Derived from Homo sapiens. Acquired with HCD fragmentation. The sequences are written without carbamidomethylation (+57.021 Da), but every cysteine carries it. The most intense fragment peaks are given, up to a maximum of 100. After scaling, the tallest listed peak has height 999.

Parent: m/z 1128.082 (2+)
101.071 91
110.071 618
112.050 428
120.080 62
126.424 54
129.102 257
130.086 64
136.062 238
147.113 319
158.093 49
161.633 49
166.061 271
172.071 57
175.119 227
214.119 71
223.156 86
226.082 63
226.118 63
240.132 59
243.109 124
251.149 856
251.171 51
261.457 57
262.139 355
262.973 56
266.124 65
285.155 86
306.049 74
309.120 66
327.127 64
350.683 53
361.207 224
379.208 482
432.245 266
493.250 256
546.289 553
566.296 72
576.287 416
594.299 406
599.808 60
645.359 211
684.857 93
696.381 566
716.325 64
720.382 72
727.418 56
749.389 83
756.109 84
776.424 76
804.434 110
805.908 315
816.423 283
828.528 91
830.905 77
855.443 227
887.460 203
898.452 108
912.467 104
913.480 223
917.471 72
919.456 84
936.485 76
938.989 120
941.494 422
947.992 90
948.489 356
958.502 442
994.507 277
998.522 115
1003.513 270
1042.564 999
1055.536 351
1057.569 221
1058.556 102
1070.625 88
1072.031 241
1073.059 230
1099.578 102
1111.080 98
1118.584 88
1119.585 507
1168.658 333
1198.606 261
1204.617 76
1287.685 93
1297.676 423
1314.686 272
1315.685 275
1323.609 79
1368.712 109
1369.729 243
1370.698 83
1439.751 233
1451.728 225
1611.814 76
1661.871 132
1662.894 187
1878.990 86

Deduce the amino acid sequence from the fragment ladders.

Precursor neutral mass is 2254.149 Da (m/z 1128.082, charge state 2+).

The y ions, taken from the C-terminus, build up from water plus a proton (19.018):
y1 147.113: +128.095 = K
y2 262.139: +115.026 = D
y3 361.207: +99.068 = V
y4 432.245: +71.038 = A
y5 546.289: +114.044 = N
y6 645.359: +99.070 = V
y8 816.423: +171.064 = possibly G + N
y9 887.460: +71.037 = A
y10 958.502: +71.042 = A
y11 1057.569: +99.067 = V
y13 1314.686: +257.117 = possibly A + W, or E + Q
y14 1451.728: +137.042 = H
y16 1661.871: +210.143 = possibly L/I + P
Whole peptide (MH+) minus the last y ion: 593.29 = a gap of unknown composition

For the b series, read from the N-terminus and start from a proton (1.007):
b2 251.149: +250.142 = possibly H + L/I
b3 379.208: +128.059 = Q
b4 493.250: +114.042 = N
b5 594.299: +101.049 = T
b7 804.434: +210.135 = possibly L/I + P
b8 941.494: +137.060 = H
b10 1198.606: +257.112 = possibly A + W, or E + Q
b11 1297.676: +99.070 = V
b12 1368.712: +71.036 = A
b13 1439.751: +71.039 = A

Together the steps give (250.142 Da)QNT(210.135 Da)H(257.112 Da)VAA(171.064 Da)VNAVDK, with each open stretch written as its mass.

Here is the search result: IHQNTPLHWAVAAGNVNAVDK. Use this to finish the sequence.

The gap of 250.142 is IH, calculated 250.143.
The gap of 210.135 is PL, calculated 210.137.
The gap of 257.112 is WA, calculated 257.116.
The gap of 171.064 is GN, calculated 171.064.
The whole peptide comes to 2254.161 Da, against 2254.149 measured.

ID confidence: near certain, 99%
Ions assigned: y1 147.113 | y2 262.139 | y3 361.207 | y4 432.245 | y5 546.289 | y6 645.359 | y8 816.423 | y9 887.460 | y10 958.502 | y11 1057.569 | y13 1314.686 | y14 1451.728 | y16 1661.871 | y18(2+) 938.989 | b2 251.149 | b3 379.208 | b4 493.250 | b5 594.299 | b7 804.434 | b8 941.494 | b10 1198.606 | b10(2+) 599.808 | b11 1297.676 | b12 1368.712 | b12(2+) 684.857 | b13 1439.751 | b13(2+) 720.382 | b15(2+) 805.908 | b16(2+) 855.443 | b17(2+) 912.467 | b18(2+) 947.992 | y1-18 129.102 | y1-17 130.086 | y19-17(2+) 994.507 | b5-18 576.287 | a2 223.156 | precursor-17(2+) 1119.585 | internal GN 172.071 | internal NV 214.119 | internal QN 243.109 | internal HQ 266.124 | internal VNA 285.155 | imm. Q 101.071 | imm. H 110.071 | y13 isotope 1315.685